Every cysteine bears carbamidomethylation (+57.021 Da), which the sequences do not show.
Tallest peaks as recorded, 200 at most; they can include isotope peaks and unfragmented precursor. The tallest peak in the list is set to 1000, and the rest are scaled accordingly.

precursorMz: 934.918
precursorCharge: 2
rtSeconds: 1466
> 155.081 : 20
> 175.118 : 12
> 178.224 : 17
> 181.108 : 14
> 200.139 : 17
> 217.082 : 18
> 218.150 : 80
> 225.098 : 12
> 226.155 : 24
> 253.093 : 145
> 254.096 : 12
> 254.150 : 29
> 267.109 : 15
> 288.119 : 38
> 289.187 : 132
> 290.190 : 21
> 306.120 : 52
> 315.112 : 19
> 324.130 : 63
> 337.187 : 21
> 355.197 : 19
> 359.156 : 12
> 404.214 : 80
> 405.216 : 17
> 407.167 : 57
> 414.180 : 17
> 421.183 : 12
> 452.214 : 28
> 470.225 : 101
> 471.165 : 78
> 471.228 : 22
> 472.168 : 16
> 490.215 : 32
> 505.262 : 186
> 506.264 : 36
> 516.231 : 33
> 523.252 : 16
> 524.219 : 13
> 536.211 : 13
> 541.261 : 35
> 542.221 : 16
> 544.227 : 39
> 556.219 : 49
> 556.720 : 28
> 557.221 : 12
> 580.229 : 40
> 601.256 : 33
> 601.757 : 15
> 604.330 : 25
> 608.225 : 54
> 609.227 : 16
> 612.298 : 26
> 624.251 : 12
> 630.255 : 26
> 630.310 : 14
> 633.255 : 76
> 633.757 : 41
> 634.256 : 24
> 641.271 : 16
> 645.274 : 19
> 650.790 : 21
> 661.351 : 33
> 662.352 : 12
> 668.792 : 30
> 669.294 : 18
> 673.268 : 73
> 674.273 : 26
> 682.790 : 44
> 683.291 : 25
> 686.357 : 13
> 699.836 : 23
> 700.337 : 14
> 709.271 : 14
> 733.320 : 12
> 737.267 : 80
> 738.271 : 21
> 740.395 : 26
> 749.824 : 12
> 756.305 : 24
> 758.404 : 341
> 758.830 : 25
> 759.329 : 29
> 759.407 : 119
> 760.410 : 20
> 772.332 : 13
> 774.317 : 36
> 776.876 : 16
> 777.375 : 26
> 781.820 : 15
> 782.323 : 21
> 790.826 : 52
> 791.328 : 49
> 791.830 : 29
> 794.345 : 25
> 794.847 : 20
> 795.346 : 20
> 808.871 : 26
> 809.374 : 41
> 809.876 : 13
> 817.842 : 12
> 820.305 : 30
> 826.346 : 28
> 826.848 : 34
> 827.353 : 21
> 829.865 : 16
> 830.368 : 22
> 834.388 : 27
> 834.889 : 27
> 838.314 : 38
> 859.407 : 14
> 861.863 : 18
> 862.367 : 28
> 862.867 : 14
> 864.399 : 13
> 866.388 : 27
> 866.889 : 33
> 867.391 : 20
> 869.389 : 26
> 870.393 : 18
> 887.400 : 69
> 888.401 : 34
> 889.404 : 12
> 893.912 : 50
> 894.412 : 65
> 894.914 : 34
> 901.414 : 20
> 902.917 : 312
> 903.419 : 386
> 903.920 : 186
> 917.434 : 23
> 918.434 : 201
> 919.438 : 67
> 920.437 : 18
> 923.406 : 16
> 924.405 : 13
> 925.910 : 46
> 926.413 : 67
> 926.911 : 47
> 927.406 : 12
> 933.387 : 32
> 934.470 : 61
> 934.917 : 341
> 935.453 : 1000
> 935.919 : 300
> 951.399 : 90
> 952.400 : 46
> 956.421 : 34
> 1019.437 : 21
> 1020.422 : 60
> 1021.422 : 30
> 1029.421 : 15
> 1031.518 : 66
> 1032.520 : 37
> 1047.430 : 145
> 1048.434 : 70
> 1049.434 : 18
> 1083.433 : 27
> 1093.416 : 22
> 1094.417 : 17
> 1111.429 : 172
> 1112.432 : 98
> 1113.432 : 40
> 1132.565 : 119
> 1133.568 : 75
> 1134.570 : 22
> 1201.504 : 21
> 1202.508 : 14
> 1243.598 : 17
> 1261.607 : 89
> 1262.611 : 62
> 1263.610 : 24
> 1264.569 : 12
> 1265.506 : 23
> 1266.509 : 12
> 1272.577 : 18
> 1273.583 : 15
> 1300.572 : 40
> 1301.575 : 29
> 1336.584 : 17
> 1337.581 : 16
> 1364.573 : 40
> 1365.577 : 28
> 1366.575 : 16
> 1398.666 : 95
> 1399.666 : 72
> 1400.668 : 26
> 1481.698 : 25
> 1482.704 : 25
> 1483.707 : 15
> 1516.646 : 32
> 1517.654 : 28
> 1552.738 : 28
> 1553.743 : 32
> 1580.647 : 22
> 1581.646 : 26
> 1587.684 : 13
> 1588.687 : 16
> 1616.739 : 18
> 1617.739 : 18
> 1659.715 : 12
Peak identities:
- y2, 218.150
- y3, 289.187
- y4, 404.214
- y5, 505.262
- y6, 604.330
- y7, 661.351
- y8, 758.404
- y9, 918.434
- y10, 1031.518
- y11, 1132.565
- y12, 1261.607
- y13, 1398.666
- y13^2+, 699.836
- y15, 1616.739
- y15^2+, 808.871
- y16^2+, 866.388
- b2, 253.093
- b3, 324.130
- b4, 471.165
- b5, 608.225
- b6, 737.267
- b7, 838.314
- b8, 951.399
- b9, 1111.429
- b9^2+, 556.219
- b11, 1265.506
- b11^2+, 633.255
- b12, 1364.573
- b12^2+, 682.790
- b13^2+, 733.320
- b14, 1580.647
- b14^2+, 790.826
- b15^2+, 826.346
- b16^2+, 861.863
- y2-H2O, 200.139
- y8-H2O, 740.395
- y9-NH3, 901.414
- y12-H2O, 1243.598
- y14-CH4SO, 1481.698
- y15-CH4SO, 1552.738
- y15-CH4SO^2+, 776.876
- y16-CH4SO^2+, 834.388
- b3-H2O, 306.120
- b4-CH4SO, 407.167
- b5-CH4SO, 544.227
- b6-CH4SO, 673.268
- b7-CH4SO, 774.317
- b7-H2O, 820.305
- b8-CH4SO, 887.400
- b9-CH4SO, 1047.430
- b9-H2O, 1093.416
- b11-CH4SO, 1201.504
- b11-H2O^2+, 624.251
- b12-CH4SO, 1300.572
- b14-CH4SO, 1516.646
- b14-H2O^2+, 781.820
- b15-CH4SO, 1587.684
- a2, 225.098
- a5, 580.229
- a6, 709.271
- a8, 923.406
- a9, 1083.433
- a12, 1336.584
- p-CH4SO^2+, 902.917
- p-H2O^2+, 925.910
- p^2+, 934.917
- int PG, 155.081
- int TD, 217.082
- int PGV, 254.150
- int HE, 267.109
- int TDA, 288.119
- int CPG, 315.112
- int PGVT, 355.197
- int TDAA, 359.156
- int CPGV, 414.180
- int PGVTD, 470.225
- int PGVTDA, 541.261
- b2 isotope, 254.096
- y3 isotope, 290.190
- y4 isotope, 405.216
- int PGVTD isotope, 471.228
- b4 isotope, 472.168
- y5 isotope, 506.264
- b9^2+ isotope, 556.720
- b9^2+ 2nd isotope, 557.221
- b5 isotope, 609.227
- b11^2+ isotope, 633.757
- b11^2+ 2nd isotope, 634.256
- y7 isotope, 662.352
- b6-CH4SO isotope, 674.273
- b12^2+ isotope, 683.291
- y13^2+ isotope, 700.337
- b6 isotope, 738.271
- y8 isotope, 759.407
- y8 2nd isotope, 760.410
- y15-CH4SO^2+ isotope, 777.375
- b14-H2O^2+ isotope, 782.323
- b14^2+ isotope, 791.328
- b14^2+ 2nd isotope, 791.830
- y15^2+ isotope, 809.374
- y15^2+ 2nd isotope, 809.876
- b15^2+ isotope, 826.848
- b15^2+ 2nd isotope, 827.353
- y16-CH4SO^2+ isotope, 834.889
- b16^2+ isotope, 862.367
- b16^2+ 2nd isotope, 862.867
- y16^2+ isotope, 866.889
- y16^2+ 2nd isotope, 867.391
- b8-CH4SO isotope, 888.401
- b8-CH4SO 2nd isotope, 889.404
- p-CH4SO^2+ isotope, 903.419
- p-CH4SO^2+ 2nd isotope, 903.920
- y9 isotope, 919.438
- y9 2nd isotope, 920.437
- a8 isotope, 924.405
- p-H2O^2+ isotope, 926.413
- p-H2O^2+ 2nd isotope, 926.911
- p-H2O^2+ 3rd isotope, 927.406
- b8 isotope, 952.400
- y10 isotope, 1032.520
- b9-CH4SO isotope, 1048.434
- b9-CH4SO 2nd isotope, 1049.434
- b9-H2O isotope, 1094.417
- b9 isotope, 1112.432
- b9 2nd isotope, 1113.432
- y11 isotope, 1133.568
- y11 2nd isotope, 1134.570
- b11-CH4SO isotope, 1202.508
- y12 isotope, 1262.611
- y12 2nd isotope, 1263.610
- b11 isotope, 1266.509
- b12-CH4SO isotope, 1301.575
- a12 isotope, 1337.581
- b12 isotope, 1365.577
- b12 2nd isotope, 1366.575
- y13 isotope, 1399.666
- y13 2nd isotope, 1400.668
- y14-CH4SO isotope, 1482.704
- y14-CH4SO 2nd isotope, 1483.707
- b14-CH4SO isotope, 1517.654
- y15-CH4SO isotope, 1553.743
- b14 isotope, 1581.646
- b15-CH4SO isotope, 1588.687
- y15 isotope, 1617.739
First choice: HDAM[Oxidation]HETLCPGVTDAAK
Probability correct: 99%
Elemental formula: C76H121N23O28S2 | Organism: Homo sapiens | Observed mass: 1867.821 Da | Cleavage: one end was not made by the enzyme | Order not fixed by the main ion series: none

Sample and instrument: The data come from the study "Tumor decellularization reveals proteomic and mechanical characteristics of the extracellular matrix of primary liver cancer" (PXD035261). This sample is of Homo sapiens origin. Cleavage enzyme: trypsin. For these measurements the instrument was Orbitrap Fusion Lumos and fragmentation was done by HCD.